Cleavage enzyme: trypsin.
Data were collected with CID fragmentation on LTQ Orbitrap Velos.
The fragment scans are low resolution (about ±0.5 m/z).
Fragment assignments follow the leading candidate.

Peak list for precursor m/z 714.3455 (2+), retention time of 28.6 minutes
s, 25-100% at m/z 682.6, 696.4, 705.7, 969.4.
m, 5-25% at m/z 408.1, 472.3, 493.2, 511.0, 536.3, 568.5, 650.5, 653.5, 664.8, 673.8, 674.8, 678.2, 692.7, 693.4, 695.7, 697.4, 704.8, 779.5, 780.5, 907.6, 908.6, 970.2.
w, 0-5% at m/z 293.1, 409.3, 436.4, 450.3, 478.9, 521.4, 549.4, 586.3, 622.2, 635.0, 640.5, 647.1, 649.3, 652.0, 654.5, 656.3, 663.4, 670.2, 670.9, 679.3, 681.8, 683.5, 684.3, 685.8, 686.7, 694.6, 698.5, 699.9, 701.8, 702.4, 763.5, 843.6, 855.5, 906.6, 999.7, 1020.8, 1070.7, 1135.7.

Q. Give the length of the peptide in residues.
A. Peptide length = 11 residues.

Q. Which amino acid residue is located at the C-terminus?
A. Arginine, symbol R.

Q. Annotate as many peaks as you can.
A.
y4+: 536.3
y5+ +N: 650.5
y6+ +E: 779.5
y7+ +K: 907.6
y8++ +I: 511.0
y9+ +D: 1135.7
y9++: 568.5
b2+ +YE: 293.1
b3+ +D: 408.1
b4+ +I: 521.4
b5+ +K: 649.3
a4+: 493.2
precursor-H2O++: 705.7
b3+ 13C: 409.3
y6+ 13C: 780.5
y7+ 13C: 908.6

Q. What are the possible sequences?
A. YEDIKENITM[Oxidation]R
Confidence: secure
Competing matches: nothing close

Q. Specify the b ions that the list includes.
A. b2, b3, b4 and b5.

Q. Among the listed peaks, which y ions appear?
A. y4, y5, y6, y7, y8 and y9.

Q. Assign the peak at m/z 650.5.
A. m/z 650.5 is y5+: the last 5 residues (NITMR), charge 1+.